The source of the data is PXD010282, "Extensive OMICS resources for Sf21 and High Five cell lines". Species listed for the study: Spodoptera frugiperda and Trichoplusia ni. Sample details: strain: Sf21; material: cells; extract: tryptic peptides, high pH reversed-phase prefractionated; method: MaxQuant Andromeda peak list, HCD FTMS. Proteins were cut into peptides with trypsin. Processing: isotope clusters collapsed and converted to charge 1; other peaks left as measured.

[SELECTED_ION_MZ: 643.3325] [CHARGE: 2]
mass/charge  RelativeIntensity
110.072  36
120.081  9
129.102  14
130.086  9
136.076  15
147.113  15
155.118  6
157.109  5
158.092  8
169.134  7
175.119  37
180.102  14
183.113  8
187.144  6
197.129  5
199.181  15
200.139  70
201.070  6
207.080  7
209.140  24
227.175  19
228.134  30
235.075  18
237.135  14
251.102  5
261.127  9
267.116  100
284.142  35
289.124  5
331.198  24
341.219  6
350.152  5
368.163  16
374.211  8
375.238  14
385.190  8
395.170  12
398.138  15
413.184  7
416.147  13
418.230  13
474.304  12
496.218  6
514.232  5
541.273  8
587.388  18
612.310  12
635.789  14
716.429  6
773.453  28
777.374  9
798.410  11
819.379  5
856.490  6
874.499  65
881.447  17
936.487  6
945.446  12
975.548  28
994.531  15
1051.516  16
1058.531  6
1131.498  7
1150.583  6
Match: NIIM(+15.99)SVAHDAAK (firm, 99%)
Monoisotopic mass: 1284.6496 Da
Explained intensity: 28%
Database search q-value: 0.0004
Observed mass: 1284.650 Da
Peak identities:
110.072,imm. H
129.102,y1-H2O
130.086,y1-NH3
147.113,y1
200.139,a2
228.134,b2
341.219,b3
374.211,internal IIM(+15.99)
395.170,internal AHDA
541.273,y5
612.310,y6
798.410,y8
881.447,y9-CH4SO
945.446,y9
994.531,y10-CH4SO
1058.531,y10